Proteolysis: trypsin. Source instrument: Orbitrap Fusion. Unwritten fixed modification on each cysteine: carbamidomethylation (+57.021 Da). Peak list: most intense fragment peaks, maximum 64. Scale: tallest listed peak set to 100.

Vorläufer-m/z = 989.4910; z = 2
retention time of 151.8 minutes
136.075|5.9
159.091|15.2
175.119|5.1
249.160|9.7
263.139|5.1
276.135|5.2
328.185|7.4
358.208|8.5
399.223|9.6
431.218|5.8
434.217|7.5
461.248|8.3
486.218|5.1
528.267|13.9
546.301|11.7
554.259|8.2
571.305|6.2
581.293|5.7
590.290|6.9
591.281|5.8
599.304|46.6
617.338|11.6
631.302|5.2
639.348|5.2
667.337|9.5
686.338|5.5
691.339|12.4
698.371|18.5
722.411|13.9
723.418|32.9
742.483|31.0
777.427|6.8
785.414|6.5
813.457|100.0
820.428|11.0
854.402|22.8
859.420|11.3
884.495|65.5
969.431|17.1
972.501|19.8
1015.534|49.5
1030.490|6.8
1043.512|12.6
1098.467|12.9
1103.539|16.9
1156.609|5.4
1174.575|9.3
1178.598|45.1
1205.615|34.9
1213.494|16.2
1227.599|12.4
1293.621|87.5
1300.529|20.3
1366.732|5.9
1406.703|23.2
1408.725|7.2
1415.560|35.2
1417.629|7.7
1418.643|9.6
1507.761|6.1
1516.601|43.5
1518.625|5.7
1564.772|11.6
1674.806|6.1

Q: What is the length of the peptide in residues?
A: 19 residues.

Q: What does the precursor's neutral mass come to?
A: 1976.967 Da, calculated as (m/z − 1.00728) × 2.

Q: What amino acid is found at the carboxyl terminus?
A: R, arginine.

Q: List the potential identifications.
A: GLDQGTIDYMAPVAGNTVR (99%)

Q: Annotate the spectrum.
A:
136.075 Y immonium
175.119 y1
358.208 y3-NH3
546.301 y5
554.259 b6-H2O
581.293 y11-NH3 2+
617.338 y6
667.337 b7-H2O
813.457 y8
884.495 y9
1015.534 y10
1178.598 y11
1293.621 y12
1406.703 y13
1507.761 y14
1564.772 y15
1674.806 y16-H2O

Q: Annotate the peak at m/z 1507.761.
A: m/z 1507.761: y14, the last 14 residues (TIDYMAPVAGNTVR), charge 1+.